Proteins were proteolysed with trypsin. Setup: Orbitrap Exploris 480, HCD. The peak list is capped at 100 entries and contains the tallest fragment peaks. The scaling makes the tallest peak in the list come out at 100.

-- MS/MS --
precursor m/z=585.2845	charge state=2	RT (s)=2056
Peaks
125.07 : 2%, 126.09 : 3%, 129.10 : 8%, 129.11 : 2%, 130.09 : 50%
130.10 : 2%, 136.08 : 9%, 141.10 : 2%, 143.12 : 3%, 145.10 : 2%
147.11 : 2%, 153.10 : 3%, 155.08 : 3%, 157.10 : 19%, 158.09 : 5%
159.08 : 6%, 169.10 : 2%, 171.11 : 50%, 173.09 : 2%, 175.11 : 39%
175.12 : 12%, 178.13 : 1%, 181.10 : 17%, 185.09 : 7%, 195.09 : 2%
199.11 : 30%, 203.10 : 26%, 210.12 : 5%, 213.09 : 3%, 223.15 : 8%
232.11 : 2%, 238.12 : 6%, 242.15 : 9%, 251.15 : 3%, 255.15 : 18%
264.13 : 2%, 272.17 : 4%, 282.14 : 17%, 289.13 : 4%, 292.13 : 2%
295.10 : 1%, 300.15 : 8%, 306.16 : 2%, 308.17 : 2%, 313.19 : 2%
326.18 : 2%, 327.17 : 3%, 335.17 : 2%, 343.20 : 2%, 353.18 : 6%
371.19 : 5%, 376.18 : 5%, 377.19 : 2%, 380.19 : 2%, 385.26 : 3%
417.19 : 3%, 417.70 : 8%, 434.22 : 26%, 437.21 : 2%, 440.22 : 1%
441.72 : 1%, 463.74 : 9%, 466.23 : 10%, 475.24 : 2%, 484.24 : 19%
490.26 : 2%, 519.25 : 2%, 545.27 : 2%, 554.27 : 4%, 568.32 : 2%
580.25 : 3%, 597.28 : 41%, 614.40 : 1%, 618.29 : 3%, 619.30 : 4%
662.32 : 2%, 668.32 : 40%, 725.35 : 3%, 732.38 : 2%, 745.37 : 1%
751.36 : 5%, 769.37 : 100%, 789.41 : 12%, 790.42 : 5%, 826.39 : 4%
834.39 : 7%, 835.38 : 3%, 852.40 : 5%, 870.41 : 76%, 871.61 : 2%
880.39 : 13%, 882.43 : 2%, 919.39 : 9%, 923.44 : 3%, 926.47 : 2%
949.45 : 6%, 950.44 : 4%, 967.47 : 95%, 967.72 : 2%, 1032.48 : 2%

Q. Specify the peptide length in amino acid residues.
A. It has 11 residues.

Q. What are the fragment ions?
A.
* 306.16 = y2 +MR
* 377.19 = y3 +A
* 434.22 = y4 +G
* 597.28 = y5 +Y
* 668.32 = y6 +A
* 769.37 = y7 +T
* 870.41 = y8 +T
* 967.47 = y9 +P
* 484.24 = y9^2+
* 203.10 = b2 +TT
* 300.15 = b3 +P
* 158.09 = y1-NH3
* 289.13 = y2-NH3
* 417.19 = y4-NH3
* 580.25 = y5-NH3
* 751.36 = y7-H2O
* 376.18 = y7-H2O^2+
* 852.40 = y8-H2O
* 949.45 = y9-H2O
* 950.44 = y9-NH3
* 475.24 = y9-H2O^2+
* 185.09 = b2-H2O
* 282.14 = b3-H2O
* 175.11 = a2
* 145.10 = int(TA-CO)
* 155.08 = int(TA-H2O)
* 171.11 = int(TP-CO)
* 173.09 = int(TA)
* 181.10 = int(TP-H2O)
* 199.11 = int(TP)
* 292.13 = int(AYG)
* 371.19 = int(PTTA)
* 129.11 = immonium R
* 136.08 = immonium Y

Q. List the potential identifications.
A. TTPTTAYGAMR (confidence 99%)

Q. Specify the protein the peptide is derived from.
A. Peptidyl-prolyl cis-trans isomerase (ppiA, Q1LPF7), residues 175 to 185.

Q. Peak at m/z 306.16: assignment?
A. m/z: 306.16 | Ion: y2 | Description: the last 2 residues (MR), charge 1+

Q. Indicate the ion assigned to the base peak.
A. The peak at m/z 769.37 is assigned to y7, which represents the last 7 residues (TAYGAMR), charge 1+.